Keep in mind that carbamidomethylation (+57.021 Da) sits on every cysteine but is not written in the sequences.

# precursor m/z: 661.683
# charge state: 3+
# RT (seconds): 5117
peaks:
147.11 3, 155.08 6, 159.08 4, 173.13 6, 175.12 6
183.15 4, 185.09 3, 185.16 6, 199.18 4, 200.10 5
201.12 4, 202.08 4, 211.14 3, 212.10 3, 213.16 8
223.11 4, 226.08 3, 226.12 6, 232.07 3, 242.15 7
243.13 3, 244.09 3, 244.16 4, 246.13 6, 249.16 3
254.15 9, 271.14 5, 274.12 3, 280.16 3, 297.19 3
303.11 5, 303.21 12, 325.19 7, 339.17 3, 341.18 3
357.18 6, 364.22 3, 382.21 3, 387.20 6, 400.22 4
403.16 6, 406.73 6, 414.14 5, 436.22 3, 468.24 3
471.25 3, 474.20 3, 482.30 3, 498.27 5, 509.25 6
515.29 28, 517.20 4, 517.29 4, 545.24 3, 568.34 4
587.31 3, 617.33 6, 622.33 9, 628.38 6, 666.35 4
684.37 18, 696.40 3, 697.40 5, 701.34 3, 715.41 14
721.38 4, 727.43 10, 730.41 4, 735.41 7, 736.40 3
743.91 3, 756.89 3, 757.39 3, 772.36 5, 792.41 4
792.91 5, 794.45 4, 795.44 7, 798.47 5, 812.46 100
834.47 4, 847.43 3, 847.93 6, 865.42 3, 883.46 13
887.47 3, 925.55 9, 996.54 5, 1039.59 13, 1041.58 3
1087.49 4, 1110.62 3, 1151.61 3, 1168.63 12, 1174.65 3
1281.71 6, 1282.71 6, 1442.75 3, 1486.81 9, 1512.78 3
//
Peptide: ASIQAACLENLPSLPDRK
Posterior probability: 99%
Close rivals: none
Mods: only the fixed ones
Formula: C84H143N25O28S
Calculated mass: 1982.0255 Da
Bonds covered: 14 of 17
Neutral mass: 1982.027 Da
Ion assignments:
147.11 → y_1
303.21 → y_2
515.29 → y_4
628.38 → y_5
715.41 → y_6
812.46 → y_7
406.73 → y_7^2
925.55 → y_8
1039.59 → y_9
1168.63 → y_10
1281.71 → y_11
721.38 → y_12^2
1512.78 → y_13
756.89 → y_13^2
792.41 → y_14^2
159.08 → b_2
400.22 → b_4
471.25 → b_5
498.27 → y_4-NH3
697.40 → y_6-H2O
794.45 → y_7-H2O
795.44 → y_7-NH3
1151.61 → y_10-NH3
847.43 → y_15-H2O^2
847.93 → y_15-NH3^2
254.15 → b_3-H2O
382.21 → b_4-H2O
244.16 → a_3
173.13 → internal-SI-CO
183.15 → internal-LP-CO
185.09 → internal-PS
200.10 → internal-QA
201.12 → internal-SI
211.14 → internal-LP
226.08 → internal-EN-H2O
232.07 → internal-AC
242.15 → internal-IQ
243.13 → internal-LE
244.09 → internal-EN
246.13 → internal-CL-CO
271.14 → internal-QAA
274.12 → internal-CL
303.11 → internal-AAC
325.19 → internal-NLP
339.17 → internal-LEN-H2O
357.18 → internal-LEN
403.16 → internal-CLE
474.20 → internal-ACLE
517.20 → internal-CLEN
666.35 → internal-PSLPDR
757.39 → y_13^2 iso1
792.91 → y_14^2 iso1
1282.71 → y_11 iso1

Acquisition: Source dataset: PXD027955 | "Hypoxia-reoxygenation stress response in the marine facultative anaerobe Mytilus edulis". Sample source (organism): Mytilus edulis. Sample conditions: material: digestive gland mitochondria; extract: phosphoprotein enrichment; treatment: normoxic control. Protease: trypsin. Instrument = Q Exactive.